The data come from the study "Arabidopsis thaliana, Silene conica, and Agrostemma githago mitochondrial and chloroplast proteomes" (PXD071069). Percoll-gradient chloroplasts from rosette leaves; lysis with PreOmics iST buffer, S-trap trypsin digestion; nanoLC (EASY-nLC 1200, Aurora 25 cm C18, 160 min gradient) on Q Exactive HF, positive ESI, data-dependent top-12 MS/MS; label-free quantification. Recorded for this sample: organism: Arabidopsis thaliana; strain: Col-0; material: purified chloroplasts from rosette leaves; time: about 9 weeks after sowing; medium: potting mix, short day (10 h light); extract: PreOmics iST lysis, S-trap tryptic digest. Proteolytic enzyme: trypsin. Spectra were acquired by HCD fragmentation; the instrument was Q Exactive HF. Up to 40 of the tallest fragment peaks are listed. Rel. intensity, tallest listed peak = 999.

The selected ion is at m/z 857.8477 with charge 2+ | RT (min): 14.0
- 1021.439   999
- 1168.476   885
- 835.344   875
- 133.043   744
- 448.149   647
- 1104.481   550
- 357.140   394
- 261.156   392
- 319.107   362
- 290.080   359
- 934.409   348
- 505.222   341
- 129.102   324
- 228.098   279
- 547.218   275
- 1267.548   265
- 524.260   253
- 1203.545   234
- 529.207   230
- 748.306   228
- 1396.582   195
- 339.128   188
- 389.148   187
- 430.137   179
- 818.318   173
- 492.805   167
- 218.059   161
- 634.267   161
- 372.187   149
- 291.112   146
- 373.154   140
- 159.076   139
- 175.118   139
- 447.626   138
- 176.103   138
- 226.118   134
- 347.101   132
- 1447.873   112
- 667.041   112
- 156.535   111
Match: TGC(cam)EVM(ox)SVSNEDENK (99%)
Modified residues: carbamidomethylation on C3 and oxidation on M6; Molecular formula: C65H107N19O31S2; Theoretical neutral mass: 1713.6822 Da; Backbone bonds with an ion: 11 of 14; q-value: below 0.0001; Neutral mass: 1713.681 Da; Order taken from the database: T1-G2, D12-E13, N14-K15
Ion assignments: 129.102: y1-H2O, 133.043: imm(C(cam)), 159.076: b2, 218.059: int. GC(cam), 261.156: y2, 290.080: int. C(cam)E, 291.112: a3, 319.107: b3, 347.101: int. GC(cam)E, 372.187: y3-H2O, 389.148: int. C(cam)EV, 430.137: b4-H2O, 448.149: b4, 505.222: y4, 529.207: b5-H2O, 547.218: b5, 634.267: y5, 748.306: y6, 818.318: y7-NH3, 835.344: y7, 934.409: y8, 1021.439: y9, 1104.481: y10-CH4SO, 1168.476: y10, 1203.545: y11-CH4SO, 1267.548: y11, 1396.582: y12